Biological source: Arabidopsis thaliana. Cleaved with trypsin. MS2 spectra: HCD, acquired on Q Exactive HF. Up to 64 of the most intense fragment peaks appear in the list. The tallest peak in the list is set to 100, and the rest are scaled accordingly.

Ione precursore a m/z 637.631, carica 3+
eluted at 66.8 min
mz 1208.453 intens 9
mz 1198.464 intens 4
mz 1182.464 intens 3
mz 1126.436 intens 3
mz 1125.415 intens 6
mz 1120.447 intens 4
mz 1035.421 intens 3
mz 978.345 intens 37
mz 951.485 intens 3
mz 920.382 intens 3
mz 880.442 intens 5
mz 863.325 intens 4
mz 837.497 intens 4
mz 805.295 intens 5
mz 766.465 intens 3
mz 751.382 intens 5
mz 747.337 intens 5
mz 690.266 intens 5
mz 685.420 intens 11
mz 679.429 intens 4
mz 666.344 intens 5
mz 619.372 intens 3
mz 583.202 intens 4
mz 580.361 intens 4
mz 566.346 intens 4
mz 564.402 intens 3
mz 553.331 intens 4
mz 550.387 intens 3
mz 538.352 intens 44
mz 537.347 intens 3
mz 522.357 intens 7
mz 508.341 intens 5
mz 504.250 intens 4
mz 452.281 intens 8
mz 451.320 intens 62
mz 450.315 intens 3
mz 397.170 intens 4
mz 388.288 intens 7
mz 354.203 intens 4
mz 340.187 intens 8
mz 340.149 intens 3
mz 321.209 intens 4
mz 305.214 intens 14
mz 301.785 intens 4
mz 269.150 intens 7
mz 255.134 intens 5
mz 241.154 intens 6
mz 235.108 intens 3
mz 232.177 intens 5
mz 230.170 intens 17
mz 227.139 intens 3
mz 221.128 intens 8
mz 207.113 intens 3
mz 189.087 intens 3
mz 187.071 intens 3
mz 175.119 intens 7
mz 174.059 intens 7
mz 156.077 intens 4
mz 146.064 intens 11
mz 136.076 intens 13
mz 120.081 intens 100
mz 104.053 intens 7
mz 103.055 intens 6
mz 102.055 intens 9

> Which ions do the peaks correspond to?
mz,ion
104.053,M immonium
120.081,F immonium
146.064,a1
174.059,b1
189.087,int TS
207.113,int FS-CO
235.108,int FS
305.214,cleaved tag
451.320,y1
538.352,y2
685.420,y3
863.325,b7
978.345,b8
1125.415,b9
1208.453,b10-H2O

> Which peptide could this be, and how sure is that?
(ac)-MDTSRDDDFTFSK(tmtpro) (confidence 0.99)

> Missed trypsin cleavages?
1, on the C-terminal side of R5.

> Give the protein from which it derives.
Cytochrome b5 domain-containing protein RLF (RLF, Q9LXD1), residues 1 to 13; it is shared, with other genes numbering 3.

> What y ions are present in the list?
y1, y2 and y3.

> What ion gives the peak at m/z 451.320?
m/z 451.320 is labelled y1, which refers to the last residue (K), charge 1+.